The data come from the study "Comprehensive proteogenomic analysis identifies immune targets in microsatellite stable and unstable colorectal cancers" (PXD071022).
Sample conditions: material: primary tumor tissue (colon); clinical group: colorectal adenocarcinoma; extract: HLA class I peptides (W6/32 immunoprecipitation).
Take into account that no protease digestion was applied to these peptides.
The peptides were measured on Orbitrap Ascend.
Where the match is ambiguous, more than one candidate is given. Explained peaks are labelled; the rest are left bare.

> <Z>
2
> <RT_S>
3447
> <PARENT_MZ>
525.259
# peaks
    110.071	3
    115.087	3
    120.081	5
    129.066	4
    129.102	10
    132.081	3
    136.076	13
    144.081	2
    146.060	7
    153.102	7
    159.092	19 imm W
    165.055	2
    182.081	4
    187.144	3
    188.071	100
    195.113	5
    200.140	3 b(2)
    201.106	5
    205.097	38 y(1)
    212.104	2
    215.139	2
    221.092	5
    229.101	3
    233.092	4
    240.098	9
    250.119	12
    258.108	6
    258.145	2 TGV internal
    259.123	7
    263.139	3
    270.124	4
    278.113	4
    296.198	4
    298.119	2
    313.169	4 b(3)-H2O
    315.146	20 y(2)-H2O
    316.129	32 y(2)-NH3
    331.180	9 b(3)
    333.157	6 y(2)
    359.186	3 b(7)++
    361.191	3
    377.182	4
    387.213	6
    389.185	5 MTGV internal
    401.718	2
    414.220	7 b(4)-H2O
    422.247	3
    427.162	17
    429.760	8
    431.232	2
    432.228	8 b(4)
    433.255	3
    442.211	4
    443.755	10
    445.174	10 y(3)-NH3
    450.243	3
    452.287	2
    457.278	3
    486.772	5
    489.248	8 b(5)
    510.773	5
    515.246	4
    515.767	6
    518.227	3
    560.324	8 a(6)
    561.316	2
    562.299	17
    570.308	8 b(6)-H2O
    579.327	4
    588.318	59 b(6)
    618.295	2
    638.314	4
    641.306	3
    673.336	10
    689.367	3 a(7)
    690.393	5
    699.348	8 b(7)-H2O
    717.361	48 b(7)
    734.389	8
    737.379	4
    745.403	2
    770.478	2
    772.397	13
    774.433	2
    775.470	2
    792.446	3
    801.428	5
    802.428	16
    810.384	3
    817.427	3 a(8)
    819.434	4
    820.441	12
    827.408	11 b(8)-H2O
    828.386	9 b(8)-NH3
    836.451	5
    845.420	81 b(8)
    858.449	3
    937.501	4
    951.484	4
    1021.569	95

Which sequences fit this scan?
KAMTGVEQW
How sure: 0.99

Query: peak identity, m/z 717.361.
The signal at m/z 717.361 corresponds to b(7), namely the first 7 residues (KAMTGVE), charge 1+.

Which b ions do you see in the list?
b2, b3, b4, b5, b6, b7 and b8.

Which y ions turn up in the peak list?
y1 and y2.